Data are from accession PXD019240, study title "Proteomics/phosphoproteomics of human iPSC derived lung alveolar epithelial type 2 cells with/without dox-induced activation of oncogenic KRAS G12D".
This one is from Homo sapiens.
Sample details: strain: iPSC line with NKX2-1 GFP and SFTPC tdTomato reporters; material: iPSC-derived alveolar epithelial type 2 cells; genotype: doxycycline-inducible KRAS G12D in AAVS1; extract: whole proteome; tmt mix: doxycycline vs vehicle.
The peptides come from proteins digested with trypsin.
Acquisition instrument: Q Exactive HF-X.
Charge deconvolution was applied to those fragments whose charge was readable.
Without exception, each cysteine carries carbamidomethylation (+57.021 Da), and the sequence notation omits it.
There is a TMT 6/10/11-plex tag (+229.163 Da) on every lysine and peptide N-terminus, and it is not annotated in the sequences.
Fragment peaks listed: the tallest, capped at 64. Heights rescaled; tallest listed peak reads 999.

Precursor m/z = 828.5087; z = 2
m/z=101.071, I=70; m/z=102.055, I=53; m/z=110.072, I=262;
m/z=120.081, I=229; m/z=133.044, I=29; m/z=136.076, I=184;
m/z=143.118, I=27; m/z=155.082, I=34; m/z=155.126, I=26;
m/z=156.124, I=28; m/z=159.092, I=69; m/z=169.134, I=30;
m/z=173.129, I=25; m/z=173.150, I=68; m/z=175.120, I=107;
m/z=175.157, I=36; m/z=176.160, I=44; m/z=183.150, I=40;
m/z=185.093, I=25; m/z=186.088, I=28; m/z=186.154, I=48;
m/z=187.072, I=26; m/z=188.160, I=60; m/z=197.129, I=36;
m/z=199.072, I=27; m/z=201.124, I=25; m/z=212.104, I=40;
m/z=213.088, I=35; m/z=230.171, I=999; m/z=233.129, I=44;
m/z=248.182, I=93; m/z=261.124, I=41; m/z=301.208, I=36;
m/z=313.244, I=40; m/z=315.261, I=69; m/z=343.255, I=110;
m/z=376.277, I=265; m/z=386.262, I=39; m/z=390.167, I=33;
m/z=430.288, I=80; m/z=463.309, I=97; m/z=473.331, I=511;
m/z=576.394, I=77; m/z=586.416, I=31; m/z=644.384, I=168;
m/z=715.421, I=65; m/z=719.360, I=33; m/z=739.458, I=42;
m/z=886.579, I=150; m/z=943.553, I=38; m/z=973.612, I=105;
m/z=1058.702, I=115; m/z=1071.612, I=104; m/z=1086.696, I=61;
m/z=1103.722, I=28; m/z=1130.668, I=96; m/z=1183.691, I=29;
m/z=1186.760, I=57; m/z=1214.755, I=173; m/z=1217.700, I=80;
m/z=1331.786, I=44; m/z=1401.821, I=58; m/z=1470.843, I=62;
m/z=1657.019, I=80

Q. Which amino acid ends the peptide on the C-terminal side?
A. Lysine, i.e. K.

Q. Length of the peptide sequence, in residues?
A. It has 11 residues.

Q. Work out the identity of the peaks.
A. {"y1": 376.277, "y2": 473.331, "y3": 586.416, "b1": 343.255, "b2": 430.288, "b4": 644.384, "b5": 715.421, "b9": 1183.691, "a1": 315.261, "imm(Q)": 101.071, "whole tag": 230.171}

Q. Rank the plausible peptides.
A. {"LSVDANLQIPK": "99%"}

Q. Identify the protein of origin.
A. Pre-mRNA cleavage complex 2 protein Pcf11 (PCF11, O94913), residues 644 to 654.